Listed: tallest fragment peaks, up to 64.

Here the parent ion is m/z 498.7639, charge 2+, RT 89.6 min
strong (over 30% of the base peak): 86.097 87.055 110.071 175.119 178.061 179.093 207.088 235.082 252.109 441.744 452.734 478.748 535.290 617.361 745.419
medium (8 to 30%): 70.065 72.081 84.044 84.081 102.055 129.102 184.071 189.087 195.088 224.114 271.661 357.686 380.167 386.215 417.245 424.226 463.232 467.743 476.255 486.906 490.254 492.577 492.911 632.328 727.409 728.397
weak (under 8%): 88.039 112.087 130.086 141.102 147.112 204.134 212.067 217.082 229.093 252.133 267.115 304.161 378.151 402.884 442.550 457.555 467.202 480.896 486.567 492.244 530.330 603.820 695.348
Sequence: (+57.02)-GHQSLIER [more likely than not, 70%]; or GH(+57.02)QSLIER [less likely, 15%]
The peaks do not settle the modification site.
Protein: Pantothenate synthetase (panC, P56061) | Taxon: Helicobacter pylori | Observed mass: 995.513 Da
Marked peaks (top candidate): 745.419 -> y6, 252.109 -> b2, 110.071 -> imm. H, 617.361 -> y5, 175.119 -> y1, 441.744 -> y7^2, 87.055 -> a1, 86.097 -> imm. L/I, 224.114 -> a2, 728.397 -> y6-NH3, 490.254 -> prec-NH3^2, 102.055 -> imm. E, 380.167 -> b3, 84.044 -> imm. E-H2O, 417.245 -> y3, 727.409 -> y6-H2O, 530.330 -> y4, 304.161 -> y2, 112.087 -> imm. R-NH3, 467.202 -> b4

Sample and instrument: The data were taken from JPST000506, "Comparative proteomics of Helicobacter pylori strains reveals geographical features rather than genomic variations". Protease used: trypsin.